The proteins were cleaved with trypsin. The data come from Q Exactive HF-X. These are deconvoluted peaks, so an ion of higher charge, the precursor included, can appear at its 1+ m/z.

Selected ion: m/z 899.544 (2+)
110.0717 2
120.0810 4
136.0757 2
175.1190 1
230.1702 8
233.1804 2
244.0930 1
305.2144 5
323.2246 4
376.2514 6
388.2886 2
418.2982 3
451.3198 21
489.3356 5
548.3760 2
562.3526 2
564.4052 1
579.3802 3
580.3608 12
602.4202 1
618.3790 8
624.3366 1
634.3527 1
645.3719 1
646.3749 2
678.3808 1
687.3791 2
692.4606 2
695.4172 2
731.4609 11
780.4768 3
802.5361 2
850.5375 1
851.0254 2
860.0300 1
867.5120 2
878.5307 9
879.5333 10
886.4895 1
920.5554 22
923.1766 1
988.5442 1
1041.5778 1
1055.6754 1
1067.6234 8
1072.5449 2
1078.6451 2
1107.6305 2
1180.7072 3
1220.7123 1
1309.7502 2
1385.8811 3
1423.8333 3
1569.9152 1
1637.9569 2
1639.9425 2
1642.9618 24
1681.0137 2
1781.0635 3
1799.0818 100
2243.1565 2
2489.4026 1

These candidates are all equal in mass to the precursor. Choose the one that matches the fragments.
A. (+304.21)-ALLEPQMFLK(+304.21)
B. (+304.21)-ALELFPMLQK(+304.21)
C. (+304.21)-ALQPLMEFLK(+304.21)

Select B ((+304.21)-ALELFPMLQK(+304.21)). b and y ions matched: 8 for A, 12 for B and 5 for C.

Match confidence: 0.99
Assigned peaks: y1 = 451.3198, y2 = 579.3802, y3 = 692.4606, y5 = 920.5554, y6 = 1067.6234, y7 = 1180.7072, y8 = 1309.7502, b1 = 376.2514, b2 = 489.3356, b3 = 618.3790, b4 = 731.4609, b5 = 878.5307, y2-NH3 = 562.3526, y8-H2O²⁺ = 646.3749, a5 = 850.5375, F immonium = 120.0810, cleaved tag = 305.2144